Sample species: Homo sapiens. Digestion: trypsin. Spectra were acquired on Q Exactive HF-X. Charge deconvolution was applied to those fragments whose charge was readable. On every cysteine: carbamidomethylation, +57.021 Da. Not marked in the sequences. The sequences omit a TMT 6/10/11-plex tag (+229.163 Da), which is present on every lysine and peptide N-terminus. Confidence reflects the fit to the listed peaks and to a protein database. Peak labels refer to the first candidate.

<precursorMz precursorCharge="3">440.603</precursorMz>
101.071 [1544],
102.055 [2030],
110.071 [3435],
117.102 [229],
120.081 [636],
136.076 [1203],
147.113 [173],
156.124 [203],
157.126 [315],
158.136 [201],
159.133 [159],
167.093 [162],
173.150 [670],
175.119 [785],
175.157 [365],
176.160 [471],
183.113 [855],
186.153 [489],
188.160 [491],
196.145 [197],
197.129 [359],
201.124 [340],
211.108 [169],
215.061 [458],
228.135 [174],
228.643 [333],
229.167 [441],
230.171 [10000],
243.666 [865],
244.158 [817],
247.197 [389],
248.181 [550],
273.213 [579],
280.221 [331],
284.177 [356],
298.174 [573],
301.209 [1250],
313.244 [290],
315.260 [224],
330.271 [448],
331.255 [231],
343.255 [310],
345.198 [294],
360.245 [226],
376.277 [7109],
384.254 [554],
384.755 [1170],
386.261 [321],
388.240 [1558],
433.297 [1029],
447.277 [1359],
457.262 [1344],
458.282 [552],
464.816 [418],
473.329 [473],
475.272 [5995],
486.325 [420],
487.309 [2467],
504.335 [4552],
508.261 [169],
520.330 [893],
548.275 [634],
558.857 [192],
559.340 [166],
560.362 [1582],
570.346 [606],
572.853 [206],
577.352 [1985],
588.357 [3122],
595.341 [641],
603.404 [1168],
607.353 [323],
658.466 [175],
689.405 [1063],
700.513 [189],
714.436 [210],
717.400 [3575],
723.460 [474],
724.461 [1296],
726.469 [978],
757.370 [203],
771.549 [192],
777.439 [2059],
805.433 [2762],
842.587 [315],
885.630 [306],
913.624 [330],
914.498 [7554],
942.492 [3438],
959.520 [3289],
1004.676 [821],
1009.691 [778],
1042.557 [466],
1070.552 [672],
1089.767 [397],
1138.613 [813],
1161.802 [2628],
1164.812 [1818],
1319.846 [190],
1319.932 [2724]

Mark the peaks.
376.277 is y1+ +K, 504.335 is y2+ +Q, 603.404 is y3+ +V, 301.209 is b1+ +A, 388.240 is b2+ +S, 475.272 is b3+ +S, 588.357 is b4+ +L, 717.400 is b5+ +E, 486.325 is y2-H2O+, 487.309 is y2-NH3+, 244.158 is y2-NH3++, 714.436 is y4-H2O+, 457.262 is b3-H2O+, 570.346 is b4-H2O+, 273.213 is a1+, 360.245 is a2+, 447.277 is a3+, 560.362 is a4+, 689.405 is a5+, 101.071 is Imm-Q, 102.055 is Imm-E, 230.171 is whole tag

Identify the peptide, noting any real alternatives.
ASSLEVQK
Confidence: near certain, 99%

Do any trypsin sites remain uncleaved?
Zero missed sites.

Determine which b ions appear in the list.
b1, b2, b3, b4 and b5.

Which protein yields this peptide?
Protein CIP2A (CIP2A, Q8TCG1), residues 850 to 857.